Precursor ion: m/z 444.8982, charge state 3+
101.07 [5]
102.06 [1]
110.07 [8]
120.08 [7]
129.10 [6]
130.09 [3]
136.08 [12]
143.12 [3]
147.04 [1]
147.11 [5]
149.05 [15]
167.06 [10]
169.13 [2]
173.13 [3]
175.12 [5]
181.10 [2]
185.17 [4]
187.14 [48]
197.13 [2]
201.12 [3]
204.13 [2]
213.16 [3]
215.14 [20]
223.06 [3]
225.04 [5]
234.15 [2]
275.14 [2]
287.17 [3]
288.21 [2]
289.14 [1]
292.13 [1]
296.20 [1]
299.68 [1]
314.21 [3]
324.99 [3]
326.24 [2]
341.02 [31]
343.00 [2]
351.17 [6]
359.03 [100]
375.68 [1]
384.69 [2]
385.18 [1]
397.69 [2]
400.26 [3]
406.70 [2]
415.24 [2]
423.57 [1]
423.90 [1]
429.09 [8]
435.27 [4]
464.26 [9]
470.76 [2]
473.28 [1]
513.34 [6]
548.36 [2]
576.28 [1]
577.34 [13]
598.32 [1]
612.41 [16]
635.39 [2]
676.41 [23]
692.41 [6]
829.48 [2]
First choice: M(ox)DLQHGSLFLR
Posterior probability: 0.90
Calculated mass: 1331.6656 Da | Explained intensity: 11% | Protein match: L-lactate dehydrogenase A chain (LDHA, P00338) | Location: 63-73 | Protein's organism: Homo sapiens | Peptide ends: one end was not made by the enzyme
Fragment ions:
101.07 → Imm-Q
110.07 → Imm-H
120.08 → Imm-F
175.12 → y(1)
288.21 → y(2)
415.24 → y(7)^2
423.57 → parent-CH4SO^3
423.90 → parent-CH4SO^3 13C
435.27 → y(3)
470.76 → y(8)-NH3^2
548.36 → y(4)
635.39 → y(5)
692.41 → y(6)
829.48 → y(7)

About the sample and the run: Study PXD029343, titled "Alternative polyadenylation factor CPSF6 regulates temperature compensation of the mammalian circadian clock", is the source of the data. This one is from Homo sapiens. Sample details: strain: U-2 OS; material: cells. Protease: trypsin. Fragmentation: HCD; instrument: Q Exactive HF.